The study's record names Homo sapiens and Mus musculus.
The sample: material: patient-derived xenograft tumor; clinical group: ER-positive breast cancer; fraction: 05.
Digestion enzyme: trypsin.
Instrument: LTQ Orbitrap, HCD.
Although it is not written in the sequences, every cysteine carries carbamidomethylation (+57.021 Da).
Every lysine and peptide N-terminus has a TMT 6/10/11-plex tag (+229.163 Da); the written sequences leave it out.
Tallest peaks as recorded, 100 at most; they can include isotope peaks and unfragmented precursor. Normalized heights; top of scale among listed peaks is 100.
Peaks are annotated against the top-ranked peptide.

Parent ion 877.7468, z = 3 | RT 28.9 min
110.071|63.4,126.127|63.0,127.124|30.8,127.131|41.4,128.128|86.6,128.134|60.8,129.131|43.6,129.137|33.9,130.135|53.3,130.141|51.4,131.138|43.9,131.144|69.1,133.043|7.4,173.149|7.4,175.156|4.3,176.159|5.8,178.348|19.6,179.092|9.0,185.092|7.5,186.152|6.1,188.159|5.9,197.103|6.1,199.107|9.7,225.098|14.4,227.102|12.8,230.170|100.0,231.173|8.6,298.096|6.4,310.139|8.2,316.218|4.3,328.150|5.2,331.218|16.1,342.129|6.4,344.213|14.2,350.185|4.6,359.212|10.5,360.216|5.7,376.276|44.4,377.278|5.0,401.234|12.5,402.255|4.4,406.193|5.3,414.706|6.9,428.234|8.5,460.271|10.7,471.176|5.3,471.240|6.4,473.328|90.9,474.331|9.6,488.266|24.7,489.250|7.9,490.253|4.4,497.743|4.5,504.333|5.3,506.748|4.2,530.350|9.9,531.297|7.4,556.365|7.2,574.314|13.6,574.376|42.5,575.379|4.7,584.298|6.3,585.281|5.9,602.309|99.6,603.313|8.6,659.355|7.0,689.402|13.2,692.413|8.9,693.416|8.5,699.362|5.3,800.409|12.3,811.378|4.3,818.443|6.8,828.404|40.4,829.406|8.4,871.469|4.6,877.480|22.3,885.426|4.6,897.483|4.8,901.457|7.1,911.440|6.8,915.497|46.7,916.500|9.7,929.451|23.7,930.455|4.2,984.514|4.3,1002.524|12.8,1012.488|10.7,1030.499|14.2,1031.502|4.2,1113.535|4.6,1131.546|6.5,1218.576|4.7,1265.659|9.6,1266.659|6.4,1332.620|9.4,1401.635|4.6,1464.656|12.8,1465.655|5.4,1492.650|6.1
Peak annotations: 376.276 -> y1, 473.328 -> y2, 574.376 -> y3, 689.402 -> y4, 818.443 -> y5, 915.497 -> y6, 1002.524 -> y7, 344.213 -> b1, 401.234 -> b2, 488.266 -> b3, 602.309 -> b4, 699.362 -> b5, 828.404 -> b6, 929.451 -> b7, 1030.499 -> b8, 1131.546 -> b9, 1218.576 -> b10, 1332.620 -> b12, 1492.650 -> b13, 556.365 -> y3-H2O, 897.483 -> y6-H2O, 984.514 -> y7-H2O, 471.240 -> b3-NH3, 584.298 -> b4-H2O, 585.281 -> b4-NH3, 811.378 -> b6-NH3, 911.440 -> b7-H2O, 1012.488 -> b8-H2O, 1113.535 -> b9-H2O, 316.218 -> a1, 460.271 -> a3, 574.314 -> a4, 800.409 -> a6, 901.457 -> a7, 1464.656 -> a13, 185.092 -> SP internal, 197.103 -> HS-CO internal, 199.107 -> TP internal, 225.098 -> HS internal, 227.102 -> PE internal, 298.096 -> CH internal, 310.139 -> PET-H2O internal, 328.150 -> PET internal, 342.129 -> PED internal, 110.071 -> immonium H, 133.043 -> immonium C(cam), 230.170 -> intact tag, 126.127 -> reporter, 127.124 -> reporter, 127.131 -> reporter, 128.128 -> reporter, 128.134 -> reporter, 129.131 -> reporter, 129.137 -> reporter, 130.135 -> reporter, 130.141 -> reporter, 131.138 -> reporter, 131.144 -> reporter, 231.173 -> intact tag 13C, 377.278 -> y1 13C, 474.331 -> y2 13C, 575.379 -> y3 13C, 603.313 -> b4 13C, 829.406 -> b6 13C, 916.500 -> y6 13C, 930.455 -> b7 13C, 1031.502 -> b8 13C, 1465.655 -> a13 13C
Possible identities:
#1 NGSNPETTTSGGCHSPEDTPK: confident, 99%
Chemical formula: C101[13C]8H173N29[15N]2O42S
Monoisotopic mass: 2630.2284 Da
Bonds covered: 19 of 20
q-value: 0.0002
Observed mass: 2630.219 Da
Residues the ladder does not order: none